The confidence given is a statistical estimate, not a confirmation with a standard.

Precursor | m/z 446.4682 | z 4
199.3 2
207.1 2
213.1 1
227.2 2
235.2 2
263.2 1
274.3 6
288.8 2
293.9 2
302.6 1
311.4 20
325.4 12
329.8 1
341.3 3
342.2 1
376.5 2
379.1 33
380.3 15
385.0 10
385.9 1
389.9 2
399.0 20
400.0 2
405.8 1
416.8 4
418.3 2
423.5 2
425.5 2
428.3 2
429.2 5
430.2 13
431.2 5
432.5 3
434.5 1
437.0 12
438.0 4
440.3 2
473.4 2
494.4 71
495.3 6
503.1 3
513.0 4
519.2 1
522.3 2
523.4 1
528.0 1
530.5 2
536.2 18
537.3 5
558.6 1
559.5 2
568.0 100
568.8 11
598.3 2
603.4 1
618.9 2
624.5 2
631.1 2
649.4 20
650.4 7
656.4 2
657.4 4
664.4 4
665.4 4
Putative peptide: DKEYLFDIPDDREK - confident
Chemical formula: C79H119N19O28; Mass error: -2.0 ppm; Explained intensity: 63%; Source protein: Anoctamin (A0A8W8JE65); Protein positions: 213-226; Organism: Magallana gigas; Stretches of unproven order: D1-Y4, P9-K14
Annotation:
199.3 2 none
207.1 2 none
213.1 1 none
227.2 2 none
235.2 2 none
263.2 1 none
274.3 6 none
288.8 2 none
293.9 2 none
302.6 1 none
311.4 20 none
325.4 12 b5++
329.8 1 none
341.3 3 none
342.2 1 none
376.5 2 none
379.1 33 y9+++
380.3 15 none
385.0 10 none
385.9 1 none
389.9 2 none
399.0 20 b6++
400.0 2 none
405.8 1 none
416.8 4 none
418.3 2 none
423.5 2 none
425.5 2 none
428.3 2 none
429.2 5 none
430.2 13 none
431.2 5 none
432.5 3 none
434.5 1 none
437.0 12 y7++
438.0 4 none
440.3 2 none
473.4 2 none
494.4 71 y8++
495.3 6 none
503.1 3 none
513.0 4 b8++
519.2 1 none
522.3 2 none
523.4 1 none
528.0 1 none
530.5 2 none
536.2 18 b4
537.3 5 b4 M+1
558.6 1 none
559.5 2 none
568.0 100 y9++
568.8 11 none
598.3 2 none
603.4 1 none
618.9 2 none
624.5 2 none
631.1 2 none
649.4 20 b5
650.4 7 b5 M+1
656.4 2 none
657.4 4 none
664.4 4 none
665.4 4 none

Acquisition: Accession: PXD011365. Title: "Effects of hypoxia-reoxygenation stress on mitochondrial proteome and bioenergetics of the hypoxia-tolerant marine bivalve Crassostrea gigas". Organism of origin: Magallana gigas. Sample details: material: gill mitochondria; extract: phosphoprotein-enriched mitochondrial proteins. Digestion was done with trypsin. Expect fragment mass errors of up to 0.5 m/z.